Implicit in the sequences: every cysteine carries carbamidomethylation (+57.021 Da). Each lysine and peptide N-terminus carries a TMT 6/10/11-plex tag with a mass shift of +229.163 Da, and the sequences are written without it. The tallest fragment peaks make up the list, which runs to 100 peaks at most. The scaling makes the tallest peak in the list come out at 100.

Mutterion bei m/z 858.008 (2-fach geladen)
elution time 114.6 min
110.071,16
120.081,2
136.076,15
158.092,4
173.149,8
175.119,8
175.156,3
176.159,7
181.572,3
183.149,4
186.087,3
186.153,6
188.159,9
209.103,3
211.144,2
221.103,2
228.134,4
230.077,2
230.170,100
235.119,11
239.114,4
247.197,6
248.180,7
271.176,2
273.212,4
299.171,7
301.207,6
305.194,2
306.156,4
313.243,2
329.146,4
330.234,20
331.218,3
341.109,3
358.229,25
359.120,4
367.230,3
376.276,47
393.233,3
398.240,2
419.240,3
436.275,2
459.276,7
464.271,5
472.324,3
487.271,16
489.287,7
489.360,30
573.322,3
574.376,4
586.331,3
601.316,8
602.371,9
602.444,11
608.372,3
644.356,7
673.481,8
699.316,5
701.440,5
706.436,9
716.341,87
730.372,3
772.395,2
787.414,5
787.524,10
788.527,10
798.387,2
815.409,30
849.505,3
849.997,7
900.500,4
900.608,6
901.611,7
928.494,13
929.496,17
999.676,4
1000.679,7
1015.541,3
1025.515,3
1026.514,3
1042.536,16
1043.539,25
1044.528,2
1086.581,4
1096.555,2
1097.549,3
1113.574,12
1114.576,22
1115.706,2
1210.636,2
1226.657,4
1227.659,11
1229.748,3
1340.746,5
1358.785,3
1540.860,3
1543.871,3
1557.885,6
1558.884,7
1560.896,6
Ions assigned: y1 at 376.276, y2 at 489.360, y3 at 602.444, y4 at 673.481, y5 at 787.524, y6 at 900.608, y7 at 999.676, b1 at 358.229, b2 at 487.271, b3 at 601.316, b4 at 716.341, b5 at 815.409, b6 at 928.494, b7 at 1042.536, b8 at 1113.574, b9 at 1226.657, b4-17 at 699.316, b5-17 at 798.387, b7-17 at 1025.515, b8-17 at 1096.555, a1 at 330.234, a2 at 459.276, a3 at 573.322, a5 at 787.414, a6 at 900.500, internal NA-28 at 158.092, internal NA at 186.087, internal IN at 228.134, internal ND at 230.077, internal INA at 299.171, internal NDV at 329.146, internal END-18 at 341.109, internal END at 359.120, internal VINA at 398.240, cleaved tag at 230.170, y5 isotope at 788.527, y6 isotope at 901.611, b8-17 isotope at 1097.549
Candidate sequences:
  QENDVINAILK	very strong
Modified residues: only the fixed ones | Molecular formula: C70[13C]8H133N17[15N]2O23 | Monoisotopic mass: 1714.0031 Da | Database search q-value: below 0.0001 | From protein: Ral GTPase-activating protein subunit alpha-1 (Ralgapa1, Q6GYP7) | Protein positions: 1716-1726 | Taxon: Mus musculus | Precursor neutral mass: 1714.001 Da

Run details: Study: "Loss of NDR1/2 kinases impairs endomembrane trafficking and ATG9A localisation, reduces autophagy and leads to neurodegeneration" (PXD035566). organism=Mus musculus. The sample: strain: C57BL/6J background; material: hippocampus; time: postnatal day 20; extract: total proteome (phospho-enrichment flow-through), high-pH reversed-phase fraction; tmt mix: 5 control and 5 Ndr1/2 double knockout hippocampi; fraction: high-pH fraction 4. Proteins were subjected to digestion with trypsin. Fragmentation by HCD; spectra measured on Orbitrap Eclipse.